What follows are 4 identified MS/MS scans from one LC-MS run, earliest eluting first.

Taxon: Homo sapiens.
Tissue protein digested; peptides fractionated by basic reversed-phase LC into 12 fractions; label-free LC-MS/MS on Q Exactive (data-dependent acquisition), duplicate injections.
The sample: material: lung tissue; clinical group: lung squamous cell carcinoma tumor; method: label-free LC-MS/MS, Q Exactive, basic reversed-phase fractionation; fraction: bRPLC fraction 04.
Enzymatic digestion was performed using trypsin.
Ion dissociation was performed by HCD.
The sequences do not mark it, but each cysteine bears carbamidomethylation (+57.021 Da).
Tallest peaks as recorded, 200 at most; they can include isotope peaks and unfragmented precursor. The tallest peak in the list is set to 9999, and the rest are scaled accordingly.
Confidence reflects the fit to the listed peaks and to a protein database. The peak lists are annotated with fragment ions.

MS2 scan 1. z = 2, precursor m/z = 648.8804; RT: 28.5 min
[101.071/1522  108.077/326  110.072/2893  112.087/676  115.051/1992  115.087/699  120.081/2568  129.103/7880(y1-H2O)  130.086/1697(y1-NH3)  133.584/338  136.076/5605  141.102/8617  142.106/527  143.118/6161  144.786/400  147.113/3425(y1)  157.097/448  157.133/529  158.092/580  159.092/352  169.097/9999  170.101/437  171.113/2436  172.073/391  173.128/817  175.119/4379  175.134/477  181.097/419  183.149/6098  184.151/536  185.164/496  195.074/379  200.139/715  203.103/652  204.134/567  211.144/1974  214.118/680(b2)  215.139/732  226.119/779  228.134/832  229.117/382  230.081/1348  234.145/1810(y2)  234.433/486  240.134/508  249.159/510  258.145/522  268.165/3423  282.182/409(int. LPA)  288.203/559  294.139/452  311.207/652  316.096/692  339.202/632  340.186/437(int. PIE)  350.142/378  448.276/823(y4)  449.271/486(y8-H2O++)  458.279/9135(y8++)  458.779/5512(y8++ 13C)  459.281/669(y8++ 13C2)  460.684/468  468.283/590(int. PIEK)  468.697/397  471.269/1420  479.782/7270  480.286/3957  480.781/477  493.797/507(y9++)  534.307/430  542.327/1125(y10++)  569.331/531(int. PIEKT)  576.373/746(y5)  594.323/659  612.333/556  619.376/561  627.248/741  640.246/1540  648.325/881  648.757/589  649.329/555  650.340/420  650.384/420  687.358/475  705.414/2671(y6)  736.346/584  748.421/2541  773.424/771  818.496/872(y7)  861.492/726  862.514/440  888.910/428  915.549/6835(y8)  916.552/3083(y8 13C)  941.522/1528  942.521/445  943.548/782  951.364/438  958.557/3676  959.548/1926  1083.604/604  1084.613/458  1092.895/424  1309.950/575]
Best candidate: [Carbamyl]-GLPAPIEKTISK, 90%; GLPAPIEK[Carbamyl]TISK, 5%
Positional isomers that this scan does not fully resolve.
Modifications: carbamylation on the N-terminus
Protein's organism: Homo sapiens
Neutral mass: 1295.746 Da

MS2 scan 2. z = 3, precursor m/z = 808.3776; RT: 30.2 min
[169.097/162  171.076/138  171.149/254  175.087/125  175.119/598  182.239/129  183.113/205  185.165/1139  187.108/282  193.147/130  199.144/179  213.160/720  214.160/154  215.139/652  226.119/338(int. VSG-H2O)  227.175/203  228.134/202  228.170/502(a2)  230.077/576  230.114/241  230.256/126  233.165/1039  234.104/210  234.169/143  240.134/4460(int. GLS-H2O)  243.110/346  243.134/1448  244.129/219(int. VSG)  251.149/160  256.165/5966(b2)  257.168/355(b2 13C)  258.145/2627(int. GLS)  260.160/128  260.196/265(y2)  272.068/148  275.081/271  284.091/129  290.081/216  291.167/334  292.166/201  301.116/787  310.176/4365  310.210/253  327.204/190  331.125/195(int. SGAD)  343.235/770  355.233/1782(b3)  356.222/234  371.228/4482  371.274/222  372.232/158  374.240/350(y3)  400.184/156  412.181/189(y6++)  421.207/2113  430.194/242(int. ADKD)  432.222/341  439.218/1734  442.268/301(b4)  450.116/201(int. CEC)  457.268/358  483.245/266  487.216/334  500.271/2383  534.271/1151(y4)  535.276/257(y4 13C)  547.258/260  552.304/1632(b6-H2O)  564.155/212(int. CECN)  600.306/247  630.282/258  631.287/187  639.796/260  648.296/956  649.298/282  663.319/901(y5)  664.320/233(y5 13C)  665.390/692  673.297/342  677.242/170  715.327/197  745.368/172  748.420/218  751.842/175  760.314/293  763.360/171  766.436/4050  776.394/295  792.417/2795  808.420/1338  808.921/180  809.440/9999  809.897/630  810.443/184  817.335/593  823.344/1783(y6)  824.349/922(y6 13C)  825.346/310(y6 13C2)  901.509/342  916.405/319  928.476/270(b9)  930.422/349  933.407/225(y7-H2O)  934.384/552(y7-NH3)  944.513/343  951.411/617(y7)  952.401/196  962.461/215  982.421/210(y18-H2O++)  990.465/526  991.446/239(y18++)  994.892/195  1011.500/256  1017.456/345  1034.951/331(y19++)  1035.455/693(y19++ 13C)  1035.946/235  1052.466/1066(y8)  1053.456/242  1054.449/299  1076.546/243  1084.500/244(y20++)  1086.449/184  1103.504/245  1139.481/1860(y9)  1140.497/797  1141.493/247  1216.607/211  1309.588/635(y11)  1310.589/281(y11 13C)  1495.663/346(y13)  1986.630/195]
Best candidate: [Carbamyl]-LVVSGADKDGEGLSTQCECNIK, 99%
Modifications: carbamylation on the N-terminus
Protein's organism: Homo sapiens
Neutral mass: 2422.111 Da

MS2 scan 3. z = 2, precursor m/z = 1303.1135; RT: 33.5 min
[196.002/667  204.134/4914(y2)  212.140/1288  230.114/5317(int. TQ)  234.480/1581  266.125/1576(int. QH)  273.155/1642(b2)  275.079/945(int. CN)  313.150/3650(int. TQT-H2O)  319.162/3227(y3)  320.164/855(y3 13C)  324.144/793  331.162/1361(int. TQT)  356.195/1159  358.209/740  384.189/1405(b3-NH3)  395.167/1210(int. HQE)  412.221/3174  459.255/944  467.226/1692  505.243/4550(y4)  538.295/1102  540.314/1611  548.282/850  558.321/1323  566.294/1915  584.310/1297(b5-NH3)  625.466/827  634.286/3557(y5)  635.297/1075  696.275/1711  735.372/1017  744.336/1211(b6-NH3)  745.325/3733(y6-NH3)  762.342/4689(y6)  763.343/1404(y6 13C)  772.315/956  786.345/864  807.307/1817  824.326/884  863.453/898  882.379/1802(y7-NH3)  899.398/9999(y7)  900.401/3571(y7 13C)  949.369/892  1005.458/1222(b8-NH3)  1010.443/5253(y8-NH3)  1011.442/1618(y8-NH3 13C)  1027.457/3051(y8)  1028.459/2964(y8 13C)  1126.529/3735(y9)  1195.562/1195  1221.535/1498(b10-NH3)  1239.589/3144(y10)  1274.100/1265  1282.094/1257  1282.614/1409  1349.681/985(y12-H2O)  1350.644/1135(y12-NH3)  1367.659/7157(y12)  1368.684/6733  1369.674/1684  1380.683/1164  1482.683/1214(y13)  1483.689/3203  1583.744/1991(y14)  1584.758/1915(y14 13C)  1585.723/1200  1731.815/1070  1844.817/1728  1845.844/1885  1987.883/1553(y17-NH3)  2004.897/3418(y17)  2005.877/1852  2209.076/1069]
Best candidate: [Carbamyl]-KTQTVCNFTDGALVQHQEWDGK, 98%
Modifications: carbamylation on the N-terminus
Protein's organism: Homo sapiens
Neutral mass: 2604.212 Da

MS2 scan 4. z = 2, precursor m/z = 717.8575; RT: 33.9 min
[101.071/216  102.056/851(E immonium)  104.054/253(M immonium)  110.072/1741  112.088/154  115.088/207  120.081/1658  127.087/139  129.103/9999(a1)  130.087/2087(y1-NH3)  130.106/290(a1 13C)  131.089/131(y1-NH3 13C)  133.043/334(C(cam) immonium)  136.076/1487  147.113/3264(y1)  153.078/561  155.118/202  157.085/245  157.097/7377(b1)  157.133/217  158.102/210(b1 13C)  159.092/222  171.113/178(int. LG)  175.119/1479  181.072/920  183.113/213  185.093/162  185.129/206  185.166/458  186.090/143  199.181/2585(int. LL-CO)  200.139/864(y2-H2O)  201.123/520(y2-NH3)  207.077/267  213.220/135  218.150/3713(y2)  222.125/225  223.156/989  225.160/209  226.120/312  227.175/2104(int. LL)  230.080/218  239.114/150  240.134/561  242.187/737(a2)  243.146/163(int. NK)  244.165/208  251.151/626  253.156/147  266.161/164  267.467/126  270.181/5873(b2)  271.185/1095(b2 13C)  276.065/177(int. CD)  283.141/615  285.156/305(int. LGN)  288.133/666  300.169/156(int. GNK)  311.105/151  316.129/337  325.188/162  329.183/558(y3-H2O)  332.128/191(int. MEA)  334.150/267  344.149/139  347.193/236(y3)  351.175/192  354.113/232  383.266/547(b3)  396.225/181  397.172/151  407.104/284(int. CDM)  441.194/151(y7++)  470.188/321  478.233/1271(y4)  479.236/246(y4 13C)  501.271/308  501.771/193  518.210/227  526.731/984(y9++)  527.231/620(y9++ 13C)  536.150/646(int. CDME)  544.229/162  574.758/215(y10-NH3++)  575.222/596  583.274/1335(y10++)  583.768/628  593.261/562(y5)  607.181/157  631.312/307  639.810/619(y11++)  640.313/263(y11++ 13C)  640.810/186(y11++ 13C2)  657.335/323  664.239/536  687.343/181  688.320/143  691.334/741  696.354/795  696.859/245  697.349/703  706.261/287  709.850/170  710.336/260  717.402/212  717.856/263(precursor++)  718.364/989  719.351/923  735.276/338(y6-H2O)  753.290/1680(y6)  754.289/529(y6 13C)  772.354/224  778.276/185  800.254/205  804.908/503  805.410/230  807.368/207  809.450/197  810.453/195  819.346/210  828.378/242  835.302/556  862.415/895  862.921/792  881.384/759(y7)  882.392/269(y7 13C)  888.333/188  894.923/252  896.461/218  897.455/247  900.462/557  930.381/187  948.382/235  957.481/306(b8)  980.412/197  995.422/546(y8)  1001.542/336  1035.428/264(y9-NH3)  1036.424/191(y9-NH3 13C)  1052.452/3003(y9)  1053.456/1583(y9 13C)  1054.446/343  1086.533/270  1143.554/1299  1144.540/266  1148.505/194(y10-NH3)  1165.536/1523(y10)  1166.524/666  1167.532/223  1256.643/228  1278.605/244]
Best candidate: [Carbamyl]-LLLGNKCDMEAK, 99%
Modifications: carbamylation on the N-terminus
Protein's organism: Homo sapiens
Neutral mass: 1433.700 Da